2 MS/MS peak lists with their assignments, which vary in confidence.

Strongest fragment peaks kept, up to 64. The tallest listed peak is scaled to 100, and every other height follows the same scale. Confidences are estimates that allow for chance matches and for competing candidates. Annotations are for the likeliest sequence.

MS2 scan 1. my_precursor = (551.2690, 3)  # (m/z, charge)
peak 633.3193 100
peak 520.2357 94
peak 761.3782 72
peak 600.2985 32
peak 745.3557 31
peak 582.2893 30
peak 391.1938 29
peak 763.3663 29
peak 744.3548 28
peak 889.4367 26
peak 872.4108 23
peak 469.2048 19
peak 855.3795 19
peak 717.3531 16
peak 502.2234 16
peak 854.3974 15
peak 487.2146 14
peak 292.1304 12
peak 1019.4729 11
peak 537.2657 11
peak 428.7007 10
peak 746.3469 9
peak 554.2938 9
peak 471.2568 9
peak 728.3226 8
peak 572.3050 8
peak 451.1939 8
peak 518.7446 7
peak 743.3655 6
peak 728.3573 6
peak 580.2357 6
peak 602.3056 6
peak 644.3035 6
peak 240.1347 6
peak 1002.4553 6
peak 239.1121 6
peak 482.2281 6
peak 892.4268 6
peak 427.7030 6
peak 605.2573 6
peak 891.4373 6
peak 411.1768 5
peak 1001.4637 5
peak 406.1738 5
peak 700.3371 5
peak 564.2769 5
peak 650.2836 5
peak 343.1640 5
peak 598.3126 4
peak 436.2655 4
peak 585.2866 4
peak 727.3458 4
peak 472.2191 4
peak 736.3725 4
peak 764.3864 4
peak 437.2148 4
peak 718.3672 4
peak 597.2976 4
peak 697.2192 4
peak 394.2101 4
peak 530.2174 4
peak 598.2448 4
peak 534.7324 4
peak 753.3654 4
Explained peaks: 633.3193 (y5+) | 520.2357 (y4+) | 761.3782 (y6+) | 600.2985 (b5+) | 745.3557 (b6-H2O+) | 582.2893 (b5-H2O+) | 391.1938 (y3+) | 763.3663 (b6+) | 744.3548 (y6-NH3+) | 889.4367 (y7+) | 872.4108 (y7-NH3+) | 469.2048 (b4-H2O+) | 502.2234 (y4-H2O+) | 487.2146 (b4+) | 292.1304 (int. YQ) | 1019.4729 (b8+) | 471.2568 (int. KNDI) | 572.3050 (a5+) | 743.3655 (y6-H2O+) | 240.1347 (b2-H2O+) | 1002.4553 (b8-NH3+) | 1001.4637 (b8-H2O+) | 343.1640 (int. NDI) | 753.3654 (y12-NH3++)
What it could be:
- EKNDIYQQLESER: 50%
- EKNDLYQQLESER: 50%
The sequence fits with Ile and with Leu.

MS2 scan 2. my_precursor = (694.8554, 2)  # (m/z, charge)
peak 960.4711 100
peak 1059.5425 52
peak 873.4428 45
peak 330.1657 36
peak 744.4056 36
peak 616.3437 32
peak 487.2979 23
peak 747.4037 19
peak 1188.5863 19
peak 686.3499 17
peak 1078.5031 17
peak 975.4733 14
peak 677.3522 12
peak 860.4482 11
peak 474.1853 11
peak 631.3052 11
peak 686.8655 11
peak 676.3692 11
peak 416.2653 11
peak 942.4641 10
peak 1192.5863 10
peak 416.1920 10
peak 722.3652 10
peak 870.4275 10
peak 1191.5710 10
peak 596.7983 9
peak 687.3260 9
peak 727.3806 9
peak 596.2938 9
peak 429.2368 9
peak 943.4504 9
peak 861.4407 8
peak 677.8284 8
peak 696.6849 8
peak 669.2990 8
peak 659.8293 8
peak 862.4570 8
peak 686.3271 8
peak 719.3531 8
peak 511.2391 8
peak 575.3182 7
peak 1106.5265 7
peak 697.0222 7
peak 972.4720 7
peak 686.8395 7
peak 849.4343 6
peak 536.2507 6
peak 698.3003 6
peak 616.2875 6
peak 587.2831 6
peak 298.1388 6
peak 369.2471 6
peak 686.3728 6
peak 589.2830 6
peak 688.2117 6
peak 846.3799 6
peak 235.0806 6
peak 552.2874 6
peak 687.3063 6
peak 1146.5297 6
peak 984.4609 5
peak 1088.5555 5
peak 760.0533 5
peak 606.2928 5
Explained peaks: 960.4711 (y8+) | 1059.5425 (y9+) | 873.4428 (y7+) | 330.1657 (b3+) | 744.4056 (y6+) | 616.3437 (y5+) | 487.2979 (y4+) | 1188.5863 (y10+) | 686.3499 (precursor-NH3++) | 474.1853 (int. SEQE) | 416.2653 (y3+) | 942.4641 (y8-H2O+) | 727.3806 (y6-NH3+) | 429.2368 (b4+) | 943.4504 (y8-NH3+)
What it could be:
- SLEVSEQEAIQR: 50%
- SLEVSEQEALQR: 50%
The sequence fits with Ile and with Leu.
Further peaks fit a co-eluting peptide: VVLGC[+57.0215]NATGTELR, charge 2, m/z 695.36; its peaks: 369.2471 (b4+) | 575.3182 (y5+) | 747.4037 (y7+) | 861.4407 (y8+)

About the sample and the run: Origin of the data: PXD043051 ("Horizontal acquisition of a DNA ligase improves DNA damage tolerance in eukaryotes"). In terms of species, the sample is from Adineta vaga. Proteins were digested with trypsin. Data acquired on timsTOF Pro.